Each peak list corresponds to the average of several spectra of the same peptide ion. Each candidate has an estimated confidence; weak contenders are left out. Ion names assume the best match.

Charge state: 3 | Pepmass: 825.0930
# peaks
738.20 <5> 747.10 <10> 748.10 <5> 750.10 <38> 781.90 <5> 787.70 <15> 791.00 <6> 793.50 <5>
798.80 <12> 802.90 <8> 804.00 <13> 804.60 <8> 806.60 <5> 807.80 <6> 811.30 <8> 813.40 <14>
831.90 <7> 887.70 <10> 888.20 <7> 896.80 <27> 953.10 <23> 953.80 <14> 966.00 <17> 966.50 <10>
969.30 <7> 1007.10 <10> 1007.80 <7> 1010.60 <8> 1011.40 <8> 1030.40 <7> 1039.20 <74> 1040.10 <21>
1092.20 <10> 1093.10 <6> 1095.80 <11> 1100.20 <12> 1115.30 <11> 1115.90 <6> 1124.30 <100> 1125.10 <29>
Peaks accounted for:
  747.10 y12²⁺
  831.90 y14²⁺ +GL
  896.80 y15²⁺ +E
  953.10 y16²⁺ +L
  1010.60 y17²⁺ +D
  1039.20 y18²⁺ +G
  1095.80 y19²⁺ +L
  1124.30 y20²⁺ +G
  750.10 y20³⁺
  787.70 y21³⁺ +L
  1100.20 b20²⁺
  793.50 b8-H2O
Interpretation: LLGLGDLEGLM(ox)EHVQSLDFDKK [strong]
Modified residues: oxidation on M11; Elemental formula: C109H177N27O36S; Theoretical neutral mass: 2472.2570 Da; Explained intensity: 55%

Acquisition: Biological source: Schizosaccharomyces pombe. Acquired with CID fragmentation. Fragment tolerance: 0.5 m/z.